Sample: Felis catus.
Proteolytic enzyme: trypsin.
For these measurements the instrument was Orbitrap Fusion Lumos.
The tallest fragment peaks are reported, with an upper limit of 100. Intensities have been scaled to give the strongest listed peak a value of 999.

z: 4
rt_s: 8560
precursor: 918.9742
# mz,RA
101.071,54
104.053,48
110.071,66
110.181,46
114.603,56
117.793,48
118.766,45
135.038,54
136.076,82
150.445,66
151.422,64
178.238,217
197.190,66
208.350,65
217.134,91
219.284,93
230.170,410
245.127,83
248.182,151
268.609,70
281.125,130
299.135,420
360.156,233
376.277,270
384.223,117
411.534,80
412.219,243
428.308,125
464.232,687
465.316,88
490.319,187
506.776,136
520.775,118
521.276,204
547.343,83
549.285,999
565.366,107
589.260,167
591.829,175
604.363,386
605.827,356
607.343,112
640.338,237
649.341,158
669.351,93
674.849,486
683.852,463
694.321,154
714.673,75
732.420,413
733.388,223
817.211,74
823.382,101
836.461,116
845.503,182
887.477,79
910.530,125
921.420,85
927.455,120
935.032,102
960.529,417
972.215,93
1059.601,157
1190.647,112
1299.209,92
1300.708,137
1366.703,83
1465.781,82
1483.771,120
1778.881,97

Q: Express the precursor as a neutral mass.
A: 3671.868 Da = 4 × (m/z − 1.00728).

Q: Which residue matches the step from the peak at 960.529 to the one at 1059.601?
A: Between the peaks lies a gap of 99.072, matching valine (V), for which the residue mass is 99.068.

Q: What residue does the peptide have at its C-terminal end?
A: Lysine, i.e. K.

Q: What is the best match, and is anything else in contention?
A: (+229.16)-VVHC(+57.02)SDLGLSSVPSNIPFDTQMVDLQNNK(+229.16)
Confidence in the match: firm, 99%

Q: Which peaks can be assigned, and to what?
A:
101.071 Q immonium
104.053 M immonium
110.071 H immonium
217.134 PF-CO internal
230.170 tag ion
245.127 PF internal
281.125 PSN-H2O internal
299.135 PSN internal
360.156 PFD internal
376.277 y(1)
412.219 PSNI internal
428.308 b(2)
464.232 b(6)++
490.319 y(2)
520.775 b(7)++
549.285 b(8)++
565.366 b(3)
589.260 PFDTQ internal
604.363 y(3)
605.827 b(9)++
640.338 b(10)-H2O++
649.341 b(10)++
683.852 b(11)-H2O++
732.420 y(4)
733.388 b(12)-H2O++
845.503 y(5)
927.455 b(6)
960.529 y(6)
1059.601 y(7)
1190.647 y(8)
1366.703 b(11)-H2O
1465.781 b(12)-H2O
1483.771 b(12)
1778.881 y(13)

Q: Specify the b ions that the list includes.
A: b2, b3, b6, b7, b8, b9, b10 and b12.